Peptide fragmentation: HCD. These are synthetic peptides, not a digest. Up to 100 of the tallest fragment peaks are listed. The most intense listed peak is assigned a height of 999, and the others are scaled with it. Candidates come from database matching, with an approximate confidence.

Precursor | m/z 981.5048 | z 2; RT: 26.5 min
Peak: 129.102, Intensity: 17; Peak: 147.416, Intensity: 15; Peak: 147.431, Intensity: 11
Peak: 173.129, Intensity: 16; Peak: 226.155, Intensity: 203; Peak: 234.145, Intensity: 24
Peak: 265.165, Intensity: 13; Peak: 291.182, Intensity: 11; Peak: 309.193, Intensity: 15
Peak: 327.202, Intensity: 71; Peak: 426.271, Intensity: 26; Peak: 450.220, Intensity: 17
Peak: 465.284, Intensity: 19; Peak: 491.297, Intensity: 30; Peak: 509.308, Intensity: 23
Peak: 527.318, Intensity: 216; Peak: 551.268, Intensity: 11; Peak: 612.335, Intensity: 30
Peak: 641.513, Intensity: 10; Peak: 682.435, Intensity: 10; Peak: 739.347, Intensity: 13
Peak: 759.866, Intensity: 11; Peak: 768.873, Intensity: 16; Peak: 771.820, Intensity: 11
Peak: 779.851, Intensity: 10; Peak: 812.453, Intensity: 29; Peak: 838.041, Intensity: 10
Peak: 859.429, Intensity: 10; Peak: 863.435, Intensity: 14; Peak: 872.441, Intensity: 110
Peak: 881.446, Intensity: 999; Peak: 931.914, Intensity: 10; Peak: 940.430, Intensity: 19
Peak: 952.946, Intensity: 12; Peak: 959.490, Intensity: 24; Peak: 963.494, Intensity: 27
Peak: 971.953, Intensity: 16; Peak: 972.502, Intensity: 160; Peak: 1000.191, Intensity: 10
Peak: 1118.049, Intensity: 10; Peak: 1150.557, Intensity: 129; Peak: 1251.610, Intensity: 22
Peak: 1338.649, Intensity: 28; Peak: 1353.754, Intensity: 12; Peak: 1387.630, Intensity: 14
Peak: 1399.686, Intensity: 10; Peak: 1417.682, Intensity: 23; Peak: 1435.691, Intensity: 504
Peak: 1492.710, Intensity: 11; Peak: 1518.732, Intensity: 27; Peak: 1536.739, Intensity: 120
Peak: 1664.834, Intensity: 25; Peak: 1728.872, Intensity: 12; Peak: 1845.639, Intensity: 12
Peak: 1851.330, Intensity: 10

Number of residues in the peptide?
19 residues.

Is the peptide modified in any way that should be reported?
Negative.

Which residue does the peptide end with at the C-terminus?
Residue: lysine (K).

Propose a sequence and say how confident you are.
1) SLPKTPSTPLNSTSTSESK, probability 99%

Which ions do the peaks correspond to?
mz,ion
881.446,y17++
1435.691,y14
527.318,b5
226.155,internal PK
972.502,parent-H2O++
1150.557,y11
1536.739,y15
872.441,y17-H2O++
327.202,internal PKT
612.335,b12++
812.453,b8
1338.649,y13
1518.732,y15-H2O
426.271,b4
1664.834,y16
234.145,y2
1417.682,y14-H2O
509.308,b5-H2O
1251.610,y12
940.430,y9
129.102,y1-H2O
450.220,y4
768.873,y15++
173.129,a2
309.193,internal PKT-H2O
739.347,y7
1728.872,b17
759.866,y15-H2O++
551.268,y5

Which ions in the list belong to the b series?
b4, b5, b8, b12 and b17.

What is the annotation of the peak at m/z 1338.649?
Assignment for m/z 1338.649: y13, i.e. the last 13 residues (STPLNSTSTSESK), charge 1+.

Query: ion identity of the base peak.
The peak at m/z 881.446 is the ion y17++, which here means the last 17 residues (PKTPSTPLNSTSTSESK), charge 2+.

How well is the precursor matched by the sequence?
The error is -0.1 ppm relative to the theoretical m/z of 981.5049.